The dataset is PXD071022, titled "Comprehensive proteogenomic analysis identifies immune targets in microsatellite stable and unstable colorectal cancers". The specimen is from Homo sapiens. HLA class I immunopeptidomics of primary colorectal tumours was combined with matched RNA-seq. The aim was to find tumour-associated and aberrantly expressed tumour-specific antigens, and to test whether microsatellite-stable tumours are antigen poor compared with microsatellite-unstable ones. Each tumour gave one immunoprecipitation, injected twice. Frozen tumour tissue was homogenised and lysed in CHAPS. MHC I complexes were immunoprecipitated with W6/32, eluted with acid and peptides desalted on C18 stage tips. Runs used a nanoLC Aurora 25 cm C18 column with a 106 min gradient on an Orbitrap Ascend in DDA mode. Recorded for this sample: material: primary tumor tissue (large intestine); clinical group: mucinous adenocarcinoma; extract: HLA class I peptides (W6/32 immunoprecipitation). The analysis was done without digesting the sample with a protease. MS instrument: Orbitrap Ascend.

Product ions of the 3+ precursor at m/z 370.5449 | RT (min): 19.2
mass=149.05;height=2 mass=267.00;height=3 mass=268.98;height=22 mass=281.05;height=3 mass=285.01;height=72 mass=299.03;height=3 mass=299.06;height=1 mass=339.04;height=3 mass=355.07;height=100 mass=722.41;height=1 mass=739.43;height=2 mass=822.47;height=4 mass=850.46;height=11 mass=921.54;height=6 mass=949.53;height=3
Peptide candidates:
1. RPRSPAGQVAA (90%)
Monoisotopic mass: 1108.6101 Da | Precursor error: +2.5 ppm | Explained intensity: 11% | Backbone bonds with an ion: 3 of 10 | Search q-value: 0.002 | Protein match: Neuromedin-U (NMU, P48645) | Order not fixed by the main ion series: R1-G7
Matched peaks: 722.41 b7 | 850.46 b8 | 949.53 b9 | 822.47 a8 | 921.54 a9